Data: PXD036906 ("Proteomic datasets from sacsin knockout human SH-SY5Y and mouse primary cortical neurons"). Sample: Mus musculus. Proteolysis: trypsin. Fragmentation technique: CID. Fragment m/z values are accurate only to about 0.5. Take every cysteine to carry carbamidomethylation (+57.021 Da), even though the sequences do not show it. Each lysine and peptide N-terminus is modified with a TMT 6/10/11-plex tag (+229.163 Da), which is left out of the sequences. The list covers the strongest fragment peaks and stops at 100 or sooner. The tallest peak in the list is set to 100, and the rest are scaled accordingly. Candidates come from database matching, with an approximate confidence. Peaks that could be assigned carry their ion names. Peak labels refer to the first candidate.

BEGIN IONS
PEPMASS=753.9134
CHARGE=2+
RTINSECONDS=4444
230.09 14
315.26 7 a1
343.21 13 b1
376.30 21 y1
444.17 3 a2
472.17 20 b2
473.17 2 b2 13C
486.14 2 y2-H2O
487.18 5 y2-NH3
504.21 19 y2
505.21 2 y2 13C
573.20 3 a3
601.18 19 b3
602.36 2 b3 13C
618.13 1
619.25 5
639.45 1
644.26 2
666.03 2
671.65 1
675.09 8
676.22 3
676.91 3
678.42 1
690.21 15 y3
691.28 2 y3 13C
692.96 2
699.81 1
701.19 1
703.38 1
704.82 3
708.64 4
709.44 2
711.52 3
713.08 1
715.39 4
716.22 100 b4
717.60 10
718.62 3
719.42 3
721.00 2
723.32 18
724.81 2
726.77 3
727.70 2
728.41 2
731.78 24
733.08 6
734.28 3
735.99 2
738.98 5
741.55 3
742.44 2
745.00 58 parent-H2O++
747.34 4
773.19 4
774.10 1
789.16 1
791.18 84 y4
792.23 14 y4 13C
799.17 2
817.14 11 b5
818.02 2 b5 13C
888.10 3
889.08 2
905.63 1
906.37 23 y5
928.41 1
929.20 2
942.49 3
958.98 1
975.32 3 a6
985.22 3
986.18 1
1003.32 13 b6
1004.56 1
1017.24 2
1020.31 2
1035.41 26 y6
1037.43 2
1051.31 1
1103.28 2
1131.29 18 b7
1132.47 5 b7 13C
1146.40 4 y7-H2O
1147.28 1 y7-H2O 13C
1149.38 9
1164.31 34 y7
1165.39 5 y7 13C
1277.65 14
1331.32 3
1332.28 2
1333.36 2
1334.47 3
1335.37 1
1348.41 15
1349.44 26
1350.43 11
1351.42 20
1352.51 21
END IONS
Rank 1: IEEDTWQK (0.99)
Modified residues: only the fixed ones; Explained intensity: 62%; Bonds covered: 7 of 7; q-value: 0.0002; Source protein: Calcium-activated potassium channel subunit alpha-1 (Kcnma1, Q08460); Residues whose order the peaks leave open: none